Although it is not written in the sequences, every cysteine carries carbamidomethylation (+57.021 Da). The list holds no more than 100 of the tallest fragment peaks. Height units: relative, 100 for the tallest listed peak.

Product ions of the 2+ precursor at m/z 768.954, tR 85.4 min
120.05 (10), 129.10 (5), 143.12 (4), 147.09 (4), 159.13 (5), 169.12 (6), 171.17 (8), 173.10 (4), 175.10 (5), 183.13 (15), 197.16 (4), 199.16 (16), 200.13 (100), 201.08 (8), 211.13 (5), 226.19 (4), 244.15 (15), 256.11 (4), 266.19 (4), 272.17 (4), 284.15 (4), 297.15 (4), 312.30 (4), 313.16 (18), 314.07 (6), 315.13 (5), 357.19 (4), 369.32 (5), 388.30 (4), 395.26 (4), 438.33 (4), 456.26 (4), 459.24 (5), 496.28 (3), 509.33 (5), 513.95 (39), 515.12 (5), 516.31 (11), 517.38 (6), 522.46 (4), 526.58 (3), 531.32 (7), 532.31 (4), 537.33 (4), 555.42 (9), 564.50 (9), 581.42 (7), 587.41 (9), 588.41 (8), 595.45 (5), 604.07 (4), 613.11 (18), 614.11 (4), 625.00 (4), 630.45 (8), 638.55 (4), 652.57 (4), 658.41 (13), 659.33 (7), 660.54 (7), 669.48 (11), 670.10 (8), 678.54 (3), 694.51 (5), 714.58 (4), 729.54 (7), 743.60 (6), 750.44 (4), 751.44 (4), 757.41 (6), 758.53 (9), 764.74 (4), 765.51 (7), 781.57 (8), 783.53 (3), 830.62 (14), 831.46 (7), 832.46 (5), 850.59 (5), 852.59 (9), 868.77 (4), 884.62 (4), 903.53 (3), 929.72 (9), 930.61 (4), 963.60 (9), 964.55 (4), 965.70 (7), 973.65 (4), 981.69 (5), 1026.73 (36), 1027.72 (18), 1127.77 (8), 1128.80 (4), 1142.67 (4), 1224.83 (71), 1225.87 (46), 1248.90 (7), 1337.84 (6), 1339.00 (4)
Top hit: AQLPTPVSLVSSLPK
Estimated confidence: firm, 99%
Mods: none | Molecular formula: C70H121N17O21 | Calculated monoisotopic mass: 1535.8923 Da | Intensity explained: 54% | Bonds covered: 10 of 14 | Taxon: Toxoplasma gondii | Neutral mass: 1535.893 Da
What each peak is:
  183.13 b2-NH3
  200.13 b2
  244.15 y2
  313.16 b3
  513.95 y10(2+)
  531.32 y5
  555.42 y11-H2O(2+)
  564.50 y11(2+)
  613.11 y12(2+)
  630.45 y6
  669.48 y13(2+)
  743.60 y7
  830.62 y8
  831.46 y8 13C
  929.72 y9
  930.61 y9 13C
  1026.73 y10
  1027.72 y10 13C
  1127.77 y11
  1128.80 y11 13C
  1224.83 y12
  1225.87 y12 13C
  1337.84 y13
  1339.00 y13 13C

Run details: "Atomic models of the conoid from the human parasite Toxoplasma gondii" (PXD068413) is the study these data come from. The sample was prepared from Toxoplasma gondii. Protease: trypsin. The measurements were made on Orbitrap Eclipse. Fragment masses are of low resolution, good to about 0.5 m/z.